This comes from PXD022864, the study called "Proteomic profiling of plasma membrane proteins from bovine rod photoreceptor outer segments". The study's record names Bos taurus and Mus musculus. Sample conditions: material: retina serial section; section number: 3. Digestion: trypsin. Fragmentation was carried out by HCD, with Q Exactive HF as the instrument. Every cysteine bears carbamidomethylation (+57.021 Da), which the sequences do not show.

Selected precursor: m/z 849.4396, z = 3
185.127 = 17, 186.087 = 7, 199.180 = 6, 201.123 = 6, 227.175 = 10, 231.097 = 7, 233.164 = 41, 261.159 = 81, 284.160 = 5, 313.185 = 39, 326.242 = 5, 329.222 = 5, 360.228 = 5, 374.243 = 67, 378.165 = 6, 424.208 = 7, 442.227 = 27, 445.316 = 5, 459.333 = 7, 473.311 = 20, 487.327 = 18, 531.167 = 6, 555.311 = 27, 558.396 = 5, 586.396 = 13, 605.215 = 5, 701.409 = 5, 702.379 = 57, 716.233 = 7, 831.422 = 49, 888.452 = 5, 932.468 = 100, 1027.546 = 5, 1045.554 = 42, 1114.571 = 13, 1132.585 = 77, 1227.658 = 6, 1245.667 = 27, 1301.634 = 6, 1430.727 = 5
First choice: IFLLVDENGDGQLSLTEFIEGAR[+10.0083] (confidence 99%)
Modifications: a heavy SILAC label on R23
Theoretical neutral mass: 2545.2940 Da
Mass error: +1.2 ppm
Explained intensity: 92%
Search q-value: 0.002
From protein: Guanylyl cyclase-activating protein 2 (Guca1b, Q8VBV8)
Measured neutral mass: 2545.297 Da
Stretches of unproven order: I1-F2, D6-Q12, G21-A22
Assigned peaks:
- 932.468: y8
- 261.159: b2
- 1132.585: y10
- 374.243: b3
- 702.379: y6
- 831.422: y7
- 1045.554: y9
- 233.164: a2
- 313.185: y3
- 555.311: y5
- 442.227: y4
- 1245.667: y11
- 473.311: FLLV internal
- 487.327: b4
- 185.127: y1
- 586.396: b5
- 1114.571: y10-H2O
- 227.175: LL internal
- 186.087: GQ internal
- 231.097: TE internal
- 459.333: a4
- 378.165: TEF internal
- 1301.634: b12
- 1227.658: y11-H2O
- 199.180: LL-CO internal
- 201.123: LS internal
- 326.242: LLV internal
- 1027.546: y9-H2O